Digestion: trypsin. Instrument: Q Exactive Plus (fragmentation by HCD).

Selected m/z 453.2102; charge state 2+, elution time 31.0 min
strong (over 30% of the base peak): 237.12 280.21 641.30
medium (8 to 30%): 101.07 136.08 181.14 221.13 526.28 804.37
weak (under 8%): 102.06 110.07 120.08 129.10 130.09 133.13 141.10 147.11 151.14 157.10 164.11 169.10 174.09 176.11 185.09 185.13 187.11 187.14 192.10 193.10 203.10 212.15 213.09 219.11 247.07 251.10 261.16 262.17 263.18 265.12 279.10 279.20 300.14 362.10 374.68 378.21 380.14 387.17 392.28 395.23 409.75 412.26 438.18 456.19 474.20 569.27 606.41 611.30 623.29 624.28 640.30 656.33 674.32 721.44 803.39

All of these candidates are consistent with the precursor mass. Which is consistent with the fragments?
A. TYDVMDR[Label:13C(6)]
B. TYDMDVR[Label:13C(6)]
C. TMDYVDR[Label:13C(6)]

B - TYDMDVR[Label:13C(6)]. Matched ions (b and y): 6 for A, 8 for B and 3 for C.

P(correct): 99%
Fragment annotation: 181.14 y1, 280.21 y2, 395.23 y3, 526.28 y4, 641.30 y5, 804.37 y6, 265.12 b2, 380.14 b3, 164.11 y1-NH3, 263.18 y2-NH3, 378.21 y3-NH3, 623.29 y5-H2O, 624.28 y5-NH3, 237.12 a2, 247.07 internal DM, 251.10 internal YD-CO, 279.10 internal YD, 136.08 immonium Y